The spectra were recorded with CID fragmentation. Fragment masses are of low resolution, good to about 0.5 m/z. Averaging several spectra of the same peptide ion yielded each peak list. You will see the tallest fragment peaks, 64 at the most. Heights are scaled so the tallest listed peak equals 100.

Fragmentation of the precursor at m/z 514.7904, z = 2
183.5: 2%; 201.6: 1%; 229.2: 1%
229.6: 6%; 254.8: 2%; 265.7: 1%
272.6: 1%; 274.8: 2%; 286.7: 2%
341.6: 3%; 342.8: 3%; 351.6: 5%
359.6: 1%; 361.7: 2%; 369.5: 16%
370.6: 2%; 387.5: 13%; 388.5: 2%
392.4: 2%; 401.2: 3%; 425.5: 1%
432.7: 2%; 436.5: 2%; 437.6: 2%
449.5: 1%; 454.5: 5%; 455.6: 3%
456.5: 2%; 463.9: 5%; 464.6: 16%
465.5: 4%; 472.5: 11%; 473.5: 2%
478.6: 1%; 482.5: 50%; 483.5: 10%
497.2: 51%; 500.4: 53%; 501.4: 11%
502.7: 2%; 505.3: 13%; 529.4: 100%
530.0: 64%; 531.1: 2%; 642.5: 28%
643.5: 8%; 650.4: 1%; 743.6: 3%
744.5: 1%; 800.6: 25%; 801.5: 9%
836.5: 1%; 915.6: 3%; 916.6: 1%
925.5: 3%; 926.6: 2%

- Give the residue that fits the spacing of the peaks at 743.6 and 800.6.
  With a residue mass of 57.0, glycine (G) matches the gap of 57.0.

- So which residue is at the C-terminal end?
  Arginine, symbol R.

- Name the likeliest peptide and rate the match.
  LDGTIPASVR
Match confidence: 0.99
Other possibilities: nothing close

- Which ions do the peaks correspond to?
  387.5 [b4] | 388.5 [b4 isotope] | 500.4 [b5] | 501.4 [b5 isotope] | 529.4 [y5] | 642.5 [y6] | 643.5 [y6 isotope] | 743.6 [y7] | 744.5 [y7 isotope] | 800.6 [y8] | 801.5 [y8 isotope] | 915.6 [y9] | 916.6 [y9 isotope]